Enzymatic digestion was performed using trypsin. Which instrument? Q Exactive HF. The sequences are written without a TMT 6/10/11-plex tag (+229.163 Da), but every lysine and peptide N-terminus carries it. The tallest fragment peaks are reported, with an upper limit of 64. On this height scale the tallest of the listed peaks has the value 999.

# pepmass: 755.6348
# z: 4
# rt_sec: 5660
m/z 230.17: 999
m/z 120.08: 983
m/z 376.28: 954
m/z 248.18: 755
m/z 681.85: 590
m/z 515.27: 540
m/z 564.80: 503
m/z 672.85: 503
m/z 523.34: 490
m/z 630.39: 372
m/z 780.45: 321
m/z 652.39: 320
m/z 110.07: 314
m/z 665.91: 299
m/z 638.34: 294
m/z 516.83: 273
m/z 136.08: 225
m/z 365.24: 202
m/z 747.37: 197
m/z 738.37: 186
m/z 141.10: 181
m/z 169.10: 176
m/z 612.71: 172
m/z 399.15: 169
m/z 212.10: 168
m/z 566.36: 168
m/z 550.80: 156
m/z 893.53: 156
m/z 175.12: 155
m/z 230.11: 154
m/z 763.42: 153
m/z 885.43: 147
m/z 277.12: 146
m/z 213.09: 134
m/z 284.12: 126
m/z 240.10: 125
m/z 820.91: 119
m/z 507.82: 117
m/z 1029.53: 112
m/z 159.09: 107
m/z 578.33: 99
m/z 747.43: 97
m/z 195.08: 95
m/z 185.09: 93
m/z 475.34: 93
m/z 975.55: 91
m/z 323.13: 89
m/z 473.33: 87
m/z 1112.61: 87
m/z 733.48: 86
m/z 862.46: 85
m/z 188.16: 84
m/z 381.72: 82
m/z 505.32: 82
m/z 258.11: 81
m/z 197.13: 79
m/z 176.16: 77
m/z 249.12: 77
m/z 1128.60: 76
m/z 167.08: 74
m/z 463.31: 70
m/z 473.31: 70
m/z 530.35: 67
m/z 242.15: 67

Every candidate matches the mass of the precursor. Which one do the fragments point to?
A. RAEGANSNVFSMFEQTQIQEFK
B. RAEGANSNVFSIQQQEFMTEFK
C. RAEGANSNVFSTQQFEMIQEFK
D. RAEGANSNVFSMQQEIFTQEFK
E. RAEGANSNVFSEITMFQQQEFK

A

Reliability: near certain, 99%
Peak identities: 230.17 -> intact tag; 120.08 -> immonium F; 376.28 -> y1; 681.85 -> b11 2+; 515.27 -> b8 2+; 564.80 -> b9 2+; 672.85 -> b11-H2O 2+; 523.34 -> y2; 780.45 -> y4; 652.39 -> y3; 638.34 -> b10 2+; 747.37 -> b12 2+; 738.37 -> b12-H2O 2+; 212.10 -> internal-QT-H2O; 893.53 -> y5; 230.11 -> internal-QT; 763.42 -> y4-NH3; 885.43 -> b14 2+; 277.12 -> internal-FE; 240.10 -> internal-EQ-H2O; 820.91 -> b13 2+; 1029.53 -> b8; 381.72 -> y4-H2O 2+; 258.11 -> internal-EQ; 249.12 -> internal-FE-CO; 1128.60 -> b9; 242.15 -> internal-QI